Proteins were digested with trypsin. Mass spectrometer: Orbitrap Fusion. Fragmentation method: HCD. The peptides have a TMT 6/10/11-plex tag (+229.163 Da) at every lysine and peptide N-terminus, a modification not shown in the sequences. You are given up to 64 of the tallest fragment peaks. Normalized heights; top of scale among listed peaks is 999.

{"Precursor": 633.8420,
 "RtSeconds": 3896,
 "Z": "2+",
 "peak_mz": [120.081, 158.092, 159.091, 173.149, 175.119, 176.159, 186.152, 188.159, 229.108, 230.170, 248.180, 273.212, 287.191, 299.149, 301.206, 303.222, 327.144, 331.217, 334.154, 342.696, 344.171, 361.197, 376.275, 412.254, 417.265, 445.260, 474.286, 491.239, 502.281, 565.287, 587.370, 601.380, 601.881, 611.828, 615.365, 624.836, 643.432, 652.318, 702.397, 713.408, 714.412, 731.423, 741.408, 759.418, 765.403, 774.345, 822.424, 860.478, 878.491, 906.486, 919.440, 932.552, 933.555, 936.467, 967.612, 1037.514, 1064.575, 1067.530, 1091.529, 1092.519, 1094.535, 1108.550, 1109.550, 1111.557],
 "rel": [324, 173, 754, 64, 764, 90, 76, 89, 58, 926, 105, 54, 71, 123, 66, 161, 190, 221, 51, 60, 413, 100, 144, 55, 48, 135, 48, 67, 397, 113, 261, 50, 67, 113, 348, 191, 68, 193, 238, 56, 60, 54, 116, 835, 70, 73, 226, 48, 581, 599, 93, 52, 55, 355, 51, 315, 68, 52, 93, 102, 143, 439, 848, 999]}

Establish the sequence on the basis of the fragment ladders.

The precursor appears at m/z 633.8420 with charge 2+; its neutral mass is 1265.669 Da.

y ladder, starting at 19.018 for water plus a proton, read from the C-terminus:
y1 175.119: +156.101 = R
y2 361.197: +186.078 = W
y4 565.287: +204.090 = a gap consistent with F + G
y5 652.318: +87.031 = S
y6 765.403: +113.085 = L/I
y7 822.424: +57.021 = G
y8 936.467: +114.043 = N
From the last y ion to the whole peptide (MH+): 330.21 = T with the terminal +229.16

b ladder from the N-terminus, baseline proton = 1.007:
b1 331.217: +330.210 = T with the terminal +229.16
b2 445.260: +114.043 = N
b3 502.281: +57.021 = G
b4 615.365: +113.084 = L/I
b5 702.397: +87.032 = S
b6 759.418: +57.021 = G
b7 906.486: +147.068 = F
Whole peptide (MH+, less water) minus the last b ion: 342.18 = a gap consistent with R + W

We match the spectrum to TNGISGFWR, calculated mass 1265.672 Da. Telling L from I takes more than these masses.

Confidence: confident, 99%
Assigned peaks: 120.081 imm. F, 158.092 y1-NH3, 159.091 imm. W, 175.119 y1, 230.170 whole tag, 303.222 a1, 331.217 b1, 334.154 internal FW, 344.171 y2-NH3, 361.197 y2, 417.265 a2, 445.260 b2, 474.286 a3, 491.239 y3-NH3, 502.281 b3, 565.287 y4, 587.370 a4, 615.365 b4, 624.836 parent-H2O++, 652.318 y5, 702.397 b5, 731.423 a6, 741.408 b6-H2O, 759.418 b6, 765.403 y6, 822.424 y7, 878.491 a7, 906.486 b7, 919.440 y8-NH3, 936.467 y8